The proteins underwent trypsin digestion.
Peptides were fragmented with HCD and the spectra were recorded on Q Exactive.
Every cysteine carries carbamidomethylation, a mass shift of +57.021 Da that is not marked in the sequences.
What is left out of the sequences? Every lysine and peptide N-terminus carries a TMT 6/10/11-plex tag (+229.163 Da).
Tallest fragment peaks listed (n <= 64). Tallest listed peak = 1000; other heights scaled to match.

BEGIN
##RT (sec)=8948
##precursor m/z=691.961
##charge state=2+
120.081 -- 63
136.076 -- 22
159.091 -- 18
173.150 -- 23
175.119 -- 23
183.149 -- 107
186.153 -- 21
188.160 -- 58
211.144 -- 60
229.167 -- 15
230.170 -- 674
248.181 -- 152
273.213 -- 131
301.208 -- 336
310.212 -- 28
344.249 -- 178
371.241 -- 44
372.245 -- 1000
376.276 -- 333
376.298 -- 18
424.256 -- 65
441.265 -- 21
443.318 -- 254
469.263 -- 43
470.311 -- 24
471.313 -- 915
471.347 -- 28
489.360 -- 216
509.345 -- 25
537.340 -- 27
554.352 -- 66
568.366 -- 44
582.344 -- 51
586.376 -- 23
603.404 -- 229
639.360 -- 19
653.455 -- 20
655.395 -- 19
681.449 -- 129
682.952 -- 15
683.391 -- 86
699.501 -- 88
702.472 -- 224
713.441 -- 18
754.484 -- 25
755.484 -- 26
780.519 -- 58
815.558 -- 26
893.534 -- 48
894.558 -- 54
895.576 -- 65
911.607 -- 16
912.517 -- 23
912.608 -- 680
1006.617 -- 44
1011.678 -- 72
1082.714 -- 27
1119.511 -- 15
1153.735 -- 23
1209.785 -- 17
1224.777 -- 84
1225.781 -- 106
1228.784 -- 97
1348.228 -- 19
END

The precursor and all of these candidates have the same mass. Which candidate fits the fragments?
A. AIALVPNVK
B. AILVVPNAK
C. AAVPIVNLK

C, which is AAVPIVNLK. b and y ion matches: 3 for A, 3 for B and 15 for C.

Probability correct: 0.99
Peak annotations:
- internal PI-CO, 183.15
- internal PI, 211.14
- cleaved tag, 230.17
- a1, 273.21
- b1, 301.21
- internal VPI, 310.21
- a2, 344.25
- b2, 372.25
- y1, 376.28
- internal PIVN, 424.26
- a3, 443.32
- b3, 471.31
- y2-H2O, 471.35
- y2, 489.36
- internal PIVNL, 537.34
- b4, 568.37
- y3-NH3, 586.38
- y3, 603.40
- a5, 653.46
- b5, 681.45
- precursor-H2O++, 682.95
- y4, 702.47
- b6, 780.52
- y5, 815.56
- b7, 894.56
- y6-NH3, 895.58
- y6, 912.61
- y7, 1011.68
- y8, 1082.71